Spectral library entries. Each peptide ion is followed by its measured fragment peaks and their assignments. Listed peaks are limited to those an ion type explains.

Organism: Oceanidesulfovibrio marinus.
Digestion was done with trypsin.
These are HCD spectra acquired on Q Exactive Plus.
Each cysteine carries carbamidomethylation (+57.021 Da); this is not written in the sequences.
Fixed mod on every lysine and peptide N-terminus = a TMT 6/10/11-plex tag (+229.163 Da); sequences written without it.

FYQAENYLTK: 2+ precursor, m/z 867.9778
- 136.076:0.046 (imm. Y)
- 230.170:1.000 (cleaved tag)
- 349.243:0.188 (a1+)
- 376.275:0.537 (y1+)
- 377.238:0.505 (b1+)
- 477.323:0.391 (y2+)
- 512.306:0.092 (a2+)
- 540.301:0.290 (b2+)
- 590.407:0.249 (y3+)
- 640.366:0.066 (a3+)
- 668.359:0.344 (b3+)
- 739.397:0.155 (b4+)
- 753.469:0.121 (y4+)
- 858.970:0.157 (parent-H2O++)
- 859.467:0.397 (parent-NH3++)
- 982.483:0.137 (b6+)
- 996.558:0.140 (y6+)
- 1067.594:0.222 (y7+)
- 1145.542:0.167 (b7+)
- 1195.651:0.089 (y8+)
- 1258.630:0.134 (b8+)
- 1358.713:0.211 (y9+)
Assignment confidence: high

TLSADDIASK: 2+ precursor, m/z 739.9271
- 230.170:1.000 (cleaved tag)
- 331.216:0.327 (b1+)
- 376.274:0.643 (y1+)
- 444.301:0.210 (b2+)
- 463.306:0.290 (y2+)
- 531.333:0.152 (b3+)
- 534.343:0.276 (y3+)
- 647.427:0.412 (y4+)
- 717.396:0.329 (b5+)
- 730.920:0.414 (parent-H2O++)
- 762.455:0.264 (y5+)
- 832.423:0.385 (b6+)
- 877.479:0.155 (y6+)
- 945.507:0.154 (b7+)
- 1035.553:0.266 (y8+)
- 1148.634:0.165 (y9+)
Assignment confidence: high

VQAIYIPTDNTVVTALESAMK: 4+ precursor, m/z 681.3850
- 102.055:0.046 (imm. E)
- 136.076:0.868 (imm. Y)
- 185.128:0.034 (int(AI))
- 199.108:0.039 (int(PT))
- 230.170:0.105 (cleaved tag)
- 243.134:0.069 (int(LE))
- 296.123:0.035 (int(PTD-H2O))
- 314.134:0.086 (int(PTD))
- 329.238:0.045 (b1+)
- 376.275:0.579 (y1+)
- 428.178:0.105 (int(PTDN))
- 457.297:0.071 (b2+)
- 507.316:0.809 (y2+)
- 528.334:0.375 (b3+)
- 529.225:0.099 (int(PTDNT))
- 578.353:0.287 (y3+)
- 613.423:0.042 (a4+)
- 628.294:0.106 (int(PTDNTV))
- 641.418:0.869 (b4+)
- 665.385:0.411 (y4+)
- 776.415:0.049 (y5-H2O+)
- 776.488:0.052 (a5+)
- 794.429:0.231 (y5+)
- 804.482:1.000 (b5+)
- 903.480:0.034 (y15++)
- 907.512:0.116 (y6+)
- 917.566:0.438 (b6+)
- 978.551:0.074 (y7+)
- 1079.596:0.137 (y8+)
- 1178.665:0.119 (y9+)
- 1277.736:0.032 (y10+)
Assignment confidence: high

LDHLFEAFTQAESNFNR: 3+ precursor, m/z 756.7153
- 110.071:0.255 (imm. H)
- 120.081:1.000 (imm. F)
- 175.119:0.212 (y1+)
- 230.170:0.656 (cleaved tag)
- 298.173:0.415 (b3++)
- 354.715:0.415 (b4++)
- 428.250:0.233 (b5++)
- 458.279:0.160 (b2+)
- 492.771:0.739 (b6++)
- 528.289:0.744 (b7++)
- 595.340:0.598 (b3+)
- 637.305:0.243 (y5+)
- 643.343:0.159 (b9-H2O++)
- 708.421:0.337 (b4+)
- 837.381:0.431 (y7+)
- 965.446:0.201 (y8+)
- 1066.488:0.279 (y9+)
Assignment confidence: high